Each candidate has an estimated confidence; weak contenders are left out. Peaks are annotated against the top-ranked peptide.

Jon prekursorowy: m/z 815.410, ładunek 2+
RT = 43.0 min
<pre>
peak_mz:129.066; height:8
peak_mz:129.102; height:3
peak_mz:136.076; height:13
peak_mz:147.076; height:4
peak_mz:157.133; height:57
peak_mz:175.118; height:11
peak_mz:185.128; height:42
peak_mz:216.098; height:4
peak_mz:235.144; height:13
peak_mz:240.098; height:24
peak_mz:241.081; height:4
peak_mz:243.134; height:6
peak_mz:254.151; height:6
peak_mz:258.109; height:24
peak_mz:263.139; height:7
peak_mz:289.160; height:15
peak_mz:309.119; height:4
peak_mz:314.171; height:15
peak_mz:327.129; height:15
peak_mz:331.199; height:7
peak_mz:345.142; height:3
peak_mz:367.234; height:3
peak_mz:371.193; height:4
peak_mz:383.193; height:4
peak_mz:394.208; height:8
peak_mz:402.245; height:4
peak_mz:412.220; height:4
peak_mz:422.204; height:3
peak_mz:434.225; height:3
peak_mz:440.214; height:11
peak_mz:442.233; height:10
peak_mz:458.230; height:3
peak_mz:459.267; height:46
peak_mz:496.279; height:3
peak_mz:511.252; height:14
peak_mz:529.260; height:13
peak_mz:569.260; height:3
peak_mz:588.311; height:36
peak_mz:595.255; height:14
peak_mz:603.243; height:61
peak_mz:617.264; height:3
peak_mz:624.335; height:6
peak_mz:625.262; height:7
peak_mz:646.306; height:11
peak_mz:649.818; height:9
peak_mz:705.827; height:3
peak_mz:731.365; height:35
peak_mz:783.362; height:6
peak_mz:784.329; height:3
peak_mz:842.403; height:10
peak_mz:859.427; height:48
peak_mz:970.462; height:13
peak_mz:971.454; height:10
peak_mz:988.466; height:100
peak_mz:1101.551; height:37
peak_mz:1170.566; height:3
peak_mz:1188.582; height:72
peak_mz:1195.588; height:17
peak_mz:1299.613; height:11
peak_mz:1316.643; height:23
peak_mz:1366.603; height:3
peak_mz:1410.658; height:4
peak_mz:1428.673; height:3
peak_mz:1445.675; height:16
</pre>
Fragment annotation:
ion	m/z
y1	175.118
y2	289.160
y3	402.245
y4	459.267
y5	588.311
y6	731.365
y7	859.427
y8	988.466
y9	1101.551
y10	1188.582
y11	1316.643
y12	1445.675
b2	185.128
b3	314.171
b4	442.233
b5	529.260
y7-NH3	842.403
y8-H2O	970.462
y10-H2O	1170.566
y11-NH3	1299.613
y11-H2O²⁺	649.818
b5-H2O	511.252
b6-H2O	624.335
a2	157.133
internal QS	216.098
internal EQ-H2O	240.098
internal IE	243.134
internal EQ	258.109
internal EQS-H2O	327.129
internal EQS	345.142
internal IEQ	371.193
Shortlist:
1. AIEQSIEQE[Methyl]EGLNR: 90%
PTMs: methylation on E9
Elemental formula: C67H112N20O27
Intensity explained: 74%
Backbone bonds with an ion: 12 of 13
Observed mass: 1628.805 Da

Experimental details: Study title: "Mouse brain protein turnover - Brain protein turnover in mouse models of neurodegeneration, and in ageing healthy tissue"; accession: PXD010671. Sample: Mus musculus. Sample conditions: medium: heavy lysine (13C6-lysine) diet. The protease here was trypsin. Spectra were acquired by HCD fragmentation; the instrument was Q Exactive.